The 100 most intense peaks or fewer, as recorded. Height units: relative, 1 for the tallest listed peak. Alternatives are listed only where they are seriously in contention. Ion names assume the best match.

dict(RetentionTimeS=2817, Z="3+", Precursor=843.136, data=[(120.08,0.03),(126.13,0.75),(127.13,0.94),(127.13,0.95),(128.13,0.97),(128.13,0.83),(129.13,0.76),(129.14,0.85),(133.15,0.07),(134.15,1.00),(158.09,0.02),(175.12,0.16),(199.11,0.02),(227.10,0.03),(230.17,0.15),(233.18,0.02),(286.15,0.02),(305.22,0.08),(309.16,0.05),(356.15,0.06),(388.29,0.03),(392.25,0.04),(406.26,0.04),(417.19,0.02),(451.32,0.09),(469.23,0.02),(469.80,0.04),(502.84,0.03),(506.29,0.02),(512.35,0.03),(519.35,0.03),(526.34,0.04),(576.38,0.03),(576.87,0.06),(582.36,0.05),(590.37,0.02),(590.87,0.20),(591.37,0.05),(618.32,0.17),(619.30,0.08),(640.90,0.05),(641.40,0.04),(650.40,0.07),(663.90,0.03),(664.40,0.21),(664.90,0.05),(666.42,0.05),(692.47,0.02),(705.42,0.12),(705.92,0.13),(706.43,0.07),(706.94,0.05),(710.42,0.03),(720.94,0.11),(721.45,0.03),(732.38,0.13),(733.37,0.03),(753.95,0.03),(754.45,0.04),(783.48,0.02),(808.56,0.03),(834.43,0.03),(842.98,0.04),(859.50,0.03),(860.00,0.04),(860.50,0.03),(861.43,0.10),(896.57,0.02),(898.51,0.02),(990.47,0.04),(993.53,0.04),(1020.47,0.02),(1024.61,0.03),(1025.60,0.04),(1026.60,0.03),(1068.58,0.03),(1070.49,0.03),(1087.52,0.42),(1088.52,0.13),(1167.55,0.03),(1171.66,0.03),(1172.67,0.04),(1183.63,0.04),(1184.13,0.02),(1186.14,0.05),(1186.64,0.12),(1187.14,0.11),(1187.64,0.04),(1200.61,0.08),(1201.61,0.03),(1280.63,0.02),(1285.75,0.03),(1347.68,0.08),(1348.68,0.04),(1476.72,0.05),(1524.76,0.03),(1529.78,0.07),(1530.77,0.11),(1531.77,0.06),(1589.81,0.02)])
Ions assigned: 175.12 (y1 +R), 619.30 (y5), 732.38 (y6 +I), 861.43 (y7 +E), 990.47 (y8 +E), 1087.52 (y9 +P), 1200.61 (y10 +L), 1347.68 (y11 +F), 1476.72 (y12 +E), 1589.81 (y13 +L), 1068.58 (y15++ +NK[TMTpro]), 392.25 (b1 +[TMTpro]-S), 506.29 (b2 +N), 469.80 (b3++ +K[TMTpro]), 526.34 (b4++ +L), 590.87 (b5++ +E), 664.40 (b6++ +F), 720.94 (b7++ +L), 898.51 (b10++ +PEE), 158.09 (y1-NH3), 286.15 (y2-NH3), 417.19 (y3-NH3), 1070.49 (y9-NH3), 199.11 (internal-PE-CO), 227.10 (internal-PE), 356.15 (internal-PEE), 469.23 (internal-LPEE), 120.08 (Imm-F), 305.22 (tag ion), 126.13 (reporter), 127.13 (reporter), 127.13 (reporter), 128.13 (reporter), 128.13 (reporter), 129.13 (reporter), 129.14 (reporter), 133.15 (reporter), 134.15 (reporter), 591.37 (b5++ isotope), 664.90 (b6++ isotope), 721.45 (b7++ isotope), 1088.52 (y9 isotope), 1201.61 (y10 isotope), 1348.68 (y11 isotope)
Putative peptide: [TMTpro]-SNK[TMTpro]LEFLPEEIGQMQR
Est. probability: 99%
Molecular formula: C99[13C]14H185N25[15N]4O33S
Share of listed intensity explained: 78%
Cleavages seen: 12 of 15
Protein: Leucine-rich repeat-containing protein 7 (Lrrc7, Q80TE7)
Location: 354-369
Stretches of unproven order: G12-Q15

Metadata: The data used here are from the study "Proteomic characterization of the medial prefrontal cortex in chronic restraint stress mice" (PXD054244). The sample is from Mus musculus. Recorded for this sample: material: medial prefrontal cortex. Digestion protease: trypsin. Spectra from Orbitrap Fusion Lumos.